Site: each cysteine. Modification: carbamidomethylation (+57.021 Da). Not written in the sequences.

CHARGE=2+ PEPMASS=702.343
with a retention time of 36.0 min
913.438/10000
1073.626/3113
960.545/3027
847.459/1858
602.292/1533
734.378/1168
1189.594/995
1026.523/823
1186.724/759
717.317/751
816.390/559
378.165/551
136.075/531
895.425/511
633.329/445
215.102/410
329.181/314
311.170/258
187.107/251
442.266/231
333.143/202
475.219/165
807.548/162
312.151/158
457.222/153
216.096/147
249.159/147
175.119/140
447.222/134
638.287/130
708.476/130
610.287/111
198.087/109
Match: DVYIPVDYYTR
Estimated confidence: 99%
Modifications: none
Molecular formula: C66H94N14O20
Intensity explained: 58%
Source protein: RRM domain-containing protein (PPAR00522_LOCUS6060, A0A7S0UWD7)
Location: 38-48
Neutral mass: 1402.671 Da
Annotation: 913.438: y_7, 602.292: y_4, 1189.594: y_9, 1026.523: y_8, 717.317: y_5, 816.390: y_6, 378.165: b_3, 136.075: imm. Y, 895.425: y_7-18, 215.102: b_2, 187.107: a_2, 475.219: int. PVDY, 457.222: y_7^2+, 175.119: y_1
Probably mixed in: NTIIILTSNLGSR (2+, m/z 701.40): 216.096: b_2, 329.181: b_3, 442.266: b_4, 633.329: y_6, 734.378: y_7, 847.459: y_8, 960.545: y_9, 1073.626: y_10

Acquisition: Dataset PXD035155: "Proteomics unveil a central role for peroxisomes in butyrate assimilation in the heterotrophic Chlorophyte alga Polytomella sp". The sample under study is from Polytomella sp. SAG 198.80. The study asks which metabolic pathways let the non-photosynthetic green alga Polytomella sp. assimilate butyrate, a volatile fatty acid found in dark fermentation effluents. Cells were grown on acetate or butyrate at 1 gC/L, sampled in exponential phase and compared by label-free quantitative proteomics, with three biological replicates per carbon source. Recorded for this sample: strain: SAG 198.80; material: cells; medium: HBP medium with butyrate (1 gC/L); time: exponential growth phase. Peptides were generated by digestion with trypsin. For these measurements the instrument was Q Exactive HF.